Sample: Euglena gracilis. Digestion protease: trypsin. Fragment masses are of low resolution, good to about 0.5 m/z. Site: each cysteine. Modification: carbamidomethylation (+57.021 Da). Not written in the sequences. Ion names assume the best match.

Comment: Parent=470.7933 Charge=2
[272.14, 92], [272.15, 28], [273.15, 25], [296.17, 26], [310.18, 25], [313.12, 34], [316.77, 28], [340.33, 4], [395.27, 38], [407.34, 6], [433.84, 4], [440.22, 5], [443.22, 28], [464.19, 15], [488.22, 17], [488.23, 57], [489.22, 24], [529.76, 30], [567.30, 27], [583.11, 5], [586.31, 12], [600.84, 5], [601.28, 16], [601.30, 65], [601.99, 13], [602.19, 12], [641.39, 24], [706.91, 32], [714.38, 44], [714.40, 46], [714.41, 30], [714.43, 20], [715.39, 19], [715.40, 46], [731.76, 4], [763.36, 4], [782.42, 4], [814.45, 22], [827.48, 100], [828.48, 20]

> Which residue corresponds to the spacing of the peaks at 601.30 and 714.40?
The match is leucine or isoleucine (L/I): gap 113.10, residue mass 113.08.

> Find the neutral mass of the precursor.
939.572 Da [(m/z − 1.00728) × 2].

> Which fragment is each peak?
[(272.14, "y2"), (340.33, "b3"), (488.23, "y4"), (489.22, "y4 M+1"), (601.30, "y5"), (641.39, "a6"), (714.40, "y6"), (827.48, "y7"), (828.48, "y7 M+1")]

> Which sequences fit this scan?
ILLITDPR
Probability correct: 0.98

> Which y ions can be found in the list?
y2, y4, y5, y6 and y7.